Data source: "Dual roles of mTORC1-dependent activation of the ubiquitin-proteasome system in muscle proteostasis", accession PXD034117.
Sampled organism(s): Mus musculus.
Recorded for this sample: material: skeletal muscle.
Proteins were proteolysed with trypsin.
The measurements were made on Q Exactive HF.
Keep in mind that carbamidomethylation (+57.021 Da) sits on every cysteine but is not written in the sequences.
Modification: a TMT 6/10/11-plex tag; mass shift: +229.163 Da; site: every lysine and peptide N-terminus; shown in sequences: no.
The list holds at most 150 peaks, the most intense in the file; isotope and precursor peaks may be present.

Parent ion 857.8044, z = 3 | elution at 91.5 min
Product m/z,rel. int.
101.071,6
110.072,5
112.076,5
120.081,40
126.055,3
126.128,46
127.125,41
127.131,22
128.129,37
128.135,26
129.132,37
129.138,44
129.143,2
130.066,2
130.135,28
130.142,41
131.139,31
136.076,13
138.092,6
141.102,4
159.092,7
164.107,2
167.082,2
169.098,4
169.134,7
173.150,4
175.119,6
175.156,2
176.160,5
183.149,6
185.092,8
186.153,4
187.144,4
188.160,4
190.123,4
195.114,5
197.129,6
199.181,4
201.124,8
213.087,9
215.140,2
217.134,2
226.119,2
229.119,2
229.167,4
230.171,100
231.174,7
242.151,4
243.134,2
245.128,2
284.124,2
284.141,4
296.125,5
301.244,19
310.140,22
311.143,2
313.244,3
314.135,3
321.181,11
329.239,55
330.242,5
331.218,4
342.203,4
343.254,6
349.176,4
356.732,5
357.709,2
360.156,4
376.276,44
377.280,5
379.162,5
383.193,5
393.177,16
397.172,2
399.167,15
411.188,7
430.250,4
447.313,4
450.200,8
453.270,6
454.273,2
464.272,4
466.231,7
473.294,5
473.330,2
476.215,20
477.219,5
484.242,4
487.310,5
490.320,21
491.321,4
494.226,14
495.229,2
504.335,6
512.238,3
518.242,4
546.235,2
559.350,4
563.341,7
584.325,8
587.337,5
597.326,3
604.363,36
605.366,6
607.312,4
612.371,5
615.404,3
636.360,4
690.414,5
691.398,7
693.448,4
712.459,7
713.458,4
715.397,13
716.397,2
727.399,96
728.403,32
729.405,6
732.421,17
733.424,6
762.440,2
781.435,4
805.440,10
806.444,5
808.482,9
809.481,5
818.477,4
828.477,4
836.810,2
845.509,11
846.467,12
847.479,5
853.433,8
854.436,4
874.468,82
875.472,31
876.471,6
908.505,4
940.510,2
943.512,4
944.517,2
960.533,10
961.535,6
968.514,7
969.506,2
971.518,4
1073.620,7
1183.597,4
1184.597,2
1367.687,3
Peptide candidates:
- VPWDFPPDTTLLDLQNNK	0.99
Formula: C113[13C]8H185N25[15N]2O34
Theoretical neutral mass: 2570.3786 Da
Mass error: +4.9 ppm
Bonds covered: 13 of 17
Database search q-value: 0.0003
Protein: Decorin (Dcn, P28654)
Taxon: Mus musculus
Measured neutral mass: 2570.391 Da
Peak assignments: 101.07 immonium Q, 120.08 immonium F, 126.13 reporter, 127.13 reporter, 127.13 reporter, 128.13 reporter, 128.14 reporter, 129.13 reporter, 129.14 reporter, 129.14 reporter, 130.14 reporter, 130.14 reporter, 131.14 reporter, 159.09 immonium W, 185.09 int PD-CO, 187.14 int TL-CO, 195.11 int PP, 197.13 int TL-H2O, 201.12 int LD-CO, 213.09 int PD, 215.14 int TL, 217.13 int FP-CO, 229.12 int LD, 230.17 tag ion, 231.17 tag ion isotope, 242.15 int LQ, 245.13 int FP, 284.14 int PW, 296.13 int PDT-H2O, 301.24 a1, 310.14 int PPD, 311.14 int PPD isotope, 314.14 int PDT, 329.24 b1, 330.24 b1 isotope, 342.20 int LLD, 360.16 int DFP, 376.28 y1, 377.28 y1 isotope, 399.17 int PWD, 411.19 int PPDT, 473.29 y2-NH3, 490.32 y2, 491.32 y2 isotope, 512.24 int PPDTT, 546.24 int PWDF, 587.34 y3-NH3, 604.36 y3, 605.37 y3 isotope, 612.37 b3, 715.40 y4-NH3, 716.40 y4-NH3 isotope, 727.40 b4, 728.40 b4 isotope, 729.41 b4 2nd isotope, 732.42 y4, 733.42 y4 isotope, 828.48 y5-NH3, 845.51 y5, 846.47 a5, 874.47 b5, 875.47 b5 isotope, 876.47 b5 2nd isotope, 943.51 y6-NH3, 944.52 y6-NH3 isotope, 960.53 y6, 961.54 y6 isotope, 971.52 b6, 1073.62 y7, 1183.60 b8, 1184.60 b8 isotope, 1367.69 b10-H2O